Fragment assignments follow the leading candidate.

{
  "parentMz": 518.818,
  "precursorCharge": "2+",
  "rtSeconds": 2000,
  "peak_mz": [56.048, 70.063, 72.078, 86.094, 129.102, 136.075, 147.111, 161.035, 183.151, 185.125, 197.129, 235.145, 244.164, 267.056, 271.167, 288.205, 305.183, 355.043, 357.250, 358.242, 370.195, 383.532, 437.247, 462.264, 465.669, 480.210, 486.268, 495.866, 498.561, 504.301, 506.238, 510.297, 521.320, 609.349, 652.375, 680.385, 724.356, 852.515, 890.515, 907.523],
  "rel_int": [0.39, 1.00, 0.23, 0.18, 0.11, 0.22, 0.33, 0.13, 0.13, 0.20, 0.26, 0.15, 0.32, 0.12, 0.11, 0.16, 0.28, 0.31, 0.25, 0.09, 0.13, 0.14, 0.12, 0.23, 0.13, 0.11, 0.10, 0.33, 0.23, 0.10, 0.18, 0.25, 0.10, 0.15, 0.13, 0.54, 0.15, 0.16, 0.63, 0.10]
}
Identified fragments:
147.111,y1+
357.250,y3+
852.515,y8+
185.125,b2+
609.349,b6+
680.385,b7+
890.515,b9+
129.102,y1-H2O+
437.247,b9-NH3++
510.297,parent-NH3++
70.063,imm(P)
86.094,imm(L/I)
Candidate peptides:
  LAGRPNAPLK [very low, 35%]
Precursor neutral mass: 1035.621 Da

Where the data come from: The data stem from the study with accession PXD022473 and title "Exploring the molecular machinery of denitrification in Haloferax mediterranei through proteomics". The biological material was derived from Haloferax mediterranei ATCC 33500. Conditions of this sample: strain: R-4 (ATCC 33500); material: membrane fraction (detergent micelles); genotype: wild type; treatment: anaerobic with 50 mM nitrate (denitrifying); time: 6 days anaerobic incubation; medium: 20% salt water with 0.5% yeast extract; extract: Triton X-100 solubilised membrane proteins; method: reversed-phase peptide LC, positive ESI QTOF, Auto MS/MS. Protease used: trypsin. Precursor fragmentation: CID.